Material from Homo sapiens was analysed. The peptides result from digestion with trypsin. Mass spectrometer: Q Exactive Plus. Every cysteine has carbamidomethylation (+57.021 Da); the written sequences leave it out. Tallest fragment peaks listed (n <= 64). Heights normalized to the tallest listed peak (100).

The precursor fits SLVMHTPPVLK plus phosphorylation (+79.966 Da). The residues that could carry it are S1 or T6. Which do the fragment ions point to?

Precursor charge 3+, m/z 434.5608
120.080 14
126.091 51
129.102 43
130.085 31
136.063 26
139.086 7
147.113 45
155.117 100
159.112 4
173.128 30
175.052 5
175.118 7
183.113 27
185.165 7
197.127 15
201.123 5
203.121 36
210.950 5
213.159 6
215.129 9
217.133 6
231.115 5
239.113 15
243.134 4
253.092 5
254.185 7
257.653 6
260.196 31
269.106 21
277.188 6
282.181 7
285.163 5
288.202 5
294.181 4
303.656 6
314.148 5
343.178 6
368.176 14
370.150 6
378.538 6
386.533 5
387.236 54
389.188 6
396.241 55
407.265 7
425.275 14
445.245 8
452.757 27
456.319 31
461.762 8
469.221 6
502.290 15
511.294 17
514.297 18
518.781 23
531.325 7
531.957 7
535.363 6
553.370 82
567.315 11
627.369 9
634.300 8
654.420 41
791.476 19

Result: site S1, S[+79.9663]LVMHTPPVLK. Checked against y7++ at 396.241, y6 at 654.420 and y7 at 791.476: S1 fits, no fit for T6.

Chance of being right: 0.99
What each peak is: 553.370: y5, 396.241: y7++, 387.236: y7-H2O++, 147.113: y1, 129.102: y1-H2O, 654.420: y6, 203.121: int(VM-CO), 130.085: y1-NH3, 260.196: y2, 456.319: y4, 452.757: y8-H2O++, 183.113: b2-H3PO4, 269.106: int(MH), 791.476: y7, 511.294: y9++, 197.127: int(PV), 239.113: int(HT), 502.290: y9-H2O++, 368.176: int(VMH), 461.762: y8++, 185.165: int(LV-CO), 407.265: int(PPVL), 282.181: b3-H3PO4, 469.221: int(VMHT), 213.159: int(LV), 277.188: y5++, 231.115: int(VM), 253.092: a2, 294.181: int(PPV)